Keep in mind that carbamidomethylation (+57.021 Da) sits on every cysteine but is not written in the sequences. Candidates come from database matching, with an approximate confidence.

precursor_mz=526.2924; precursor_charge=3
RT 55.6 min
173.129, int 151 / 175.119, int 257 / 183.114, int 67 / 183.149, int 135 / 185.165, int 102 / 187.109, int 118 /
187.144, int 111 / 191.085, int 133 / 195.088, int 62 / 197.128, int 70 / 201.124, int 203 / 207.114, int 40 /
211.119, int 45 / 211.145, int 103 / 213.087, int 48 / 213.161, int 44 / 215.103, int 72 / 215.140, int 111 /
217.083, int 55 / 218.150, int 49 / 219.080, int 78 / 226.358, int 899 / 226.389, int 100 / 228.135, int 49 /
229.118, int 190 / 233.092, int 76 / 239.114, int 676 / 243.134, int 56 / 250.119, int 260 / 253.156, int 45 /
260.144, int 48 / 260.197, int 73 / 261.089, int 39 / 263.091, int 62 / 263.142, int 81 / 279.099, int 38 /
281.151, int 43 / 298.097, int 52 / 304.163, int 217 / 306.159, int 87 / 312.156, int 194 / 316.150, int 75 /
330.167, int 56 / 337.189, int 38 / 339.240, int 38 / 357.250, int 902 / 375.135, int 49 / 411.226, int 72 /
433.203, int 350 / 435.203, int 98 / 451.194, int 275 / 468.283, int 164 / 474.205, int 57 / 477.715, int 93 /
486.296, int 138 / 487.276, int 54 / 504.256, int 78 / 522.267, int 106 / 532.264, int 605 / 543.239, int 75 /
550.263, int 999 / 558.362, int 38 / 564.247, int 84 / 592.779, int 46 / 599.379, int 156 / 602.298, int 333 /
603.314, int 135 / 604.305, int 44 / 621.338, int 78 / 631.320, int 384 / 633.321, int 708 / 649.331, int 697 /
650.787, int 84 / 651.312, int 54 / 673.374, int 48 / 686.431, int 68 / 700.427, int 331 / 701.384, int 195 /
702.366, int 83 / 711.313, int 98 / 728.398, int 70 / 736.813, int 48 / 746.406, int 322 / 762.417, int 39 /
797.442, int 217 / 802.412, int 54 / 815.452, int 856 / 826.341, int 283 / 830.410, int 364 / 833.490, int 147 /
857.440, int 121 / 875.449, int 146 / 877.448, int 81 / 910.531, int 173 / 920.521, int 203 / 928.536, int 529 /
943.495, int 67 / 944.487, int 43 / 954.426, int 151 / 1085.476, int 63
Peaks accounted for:
ion	m/z
y2 +LK	260.197
y3 +P	357.250
y4 +E	486.296
y5 +L	599.379
y6 +T	700.427
y7 +D	815.452
y8 +L	928.536
b2 +HT	239.114
b4 +PD	451.194
b5 +V	550.263
b6 +V	649.331
b7 +L	762.417
b8 +D	877.448
y3-18	339.240
y4-18	468.283
y7-18	797.442
y8-18	910.531
b6-18	631.320
a2	211.119
a5	522.267
a6	621.338
PDV internal	312.156
LDT internal	330.167
PDVV internal	411.226
Putative peptide: HTPDVVLDTLEPLK (secure, 99%)
Mass error: +2.9 ppm
Protein match: SLIT-ROBO Rho GTPase-activating protein 2 (SRGAP2, O75044)
Location: 968-981
Organism: Homo sapiens
Observed mass: 1575.855 Da
Residues whose order the peaks leave open: H1-T2, P3-D4, L13-K14

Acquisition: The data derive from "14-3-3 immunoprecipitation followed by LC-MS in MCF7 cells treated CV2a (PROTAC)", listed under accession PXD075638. Sample species: Homo sapiens. Conditions of this sample: strain: MCF7; material: cells; extract: pan-14-3-3 immunoprecipitation. The digest was prepared with trypsin. How were the spectra acquired? On Orbitrap Exploris 480, using HCD.